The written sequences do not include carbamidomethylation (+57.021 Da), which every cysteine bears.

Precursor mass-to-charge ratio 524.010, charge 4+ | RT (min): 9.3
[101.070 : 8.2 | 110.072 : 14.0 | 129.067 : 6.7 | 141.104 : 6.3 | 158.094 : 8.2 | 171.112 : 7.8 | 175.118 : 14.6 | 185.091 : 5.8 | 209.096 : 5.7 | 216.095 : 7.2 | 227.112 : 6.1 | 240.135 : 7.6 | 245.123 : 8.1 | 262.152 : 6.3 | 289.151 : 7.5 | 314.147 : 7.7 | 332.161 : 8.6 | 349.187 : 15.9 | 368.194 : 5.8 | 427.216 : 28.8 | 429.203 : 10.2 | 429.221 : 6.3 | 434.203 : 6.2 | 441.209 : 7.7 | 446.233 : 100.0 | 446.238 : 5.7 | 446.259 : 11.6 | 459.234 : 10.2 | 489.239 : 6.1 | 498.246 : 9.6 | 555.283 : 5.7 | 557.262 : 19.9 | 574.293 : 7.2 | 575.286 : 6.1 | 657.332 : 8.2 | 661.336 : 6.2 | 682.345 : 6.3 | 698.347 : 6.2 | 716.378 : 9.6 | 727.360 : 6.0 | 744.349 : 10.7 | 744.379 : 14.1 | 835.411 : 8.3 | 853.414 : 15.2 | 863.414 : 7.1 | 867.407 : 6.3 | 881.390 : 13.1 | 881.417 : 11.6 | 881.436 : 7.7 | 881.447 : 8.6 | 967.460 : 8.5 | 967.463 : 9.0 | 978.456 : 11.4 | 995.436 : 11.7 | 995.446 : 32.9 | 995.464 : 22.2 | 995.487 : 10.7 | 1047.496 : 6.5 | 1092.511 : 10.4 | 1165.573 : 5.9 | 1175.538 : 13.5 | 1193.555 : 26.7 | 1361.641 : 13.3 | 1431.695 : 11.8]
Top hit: GASSRPTSHNPTPAASQPSSR - almost certain, 99%
Modified residues: none
Calculated monoisotopic mass: 2092.0046 Da
Intensity explained: 45%
Bond coverage: 16 of 20
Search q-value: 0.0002
Taxon: Mus musculus
Measured neutral mass: 2092.011 Da
Identified fragments:
- 101.070: a2
- 110.072: immonium H
- 129.067: b2
- 158.094: y1-NH3
- 175.118: y1
- 185.091: int(PS)
- 216.095: b3
- 240.135: int(PAA)
- 245.123: y2-NH3
- 262.152: y2
- 332.161: y3-NH3
- 349.187: y3
- 429.203: y4-NH3
- 441.209: b9++
- 446.238: y4
- 459.234: b5
- 489.239: b10-H2O++
- 557.262: y5-NH3
- 574.293: y5
- 657.332: b7
- 661.336: y6
- 744.349: b8
- 863.414: b9-H2O
- 881.417: b9
- 967.463: a10
- 978.456: b10-NH3
- 995.464: b10
- 1092.511: b11
- 1165.573: a12
- 1175.538: b12-H2O
- 1193.555: b12
- 1361.641: b14

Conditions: Derived from Mus musculus. The enzyme used for digestion was trypsin. Tandem mass spectra were obtained on TripleTOF 5600.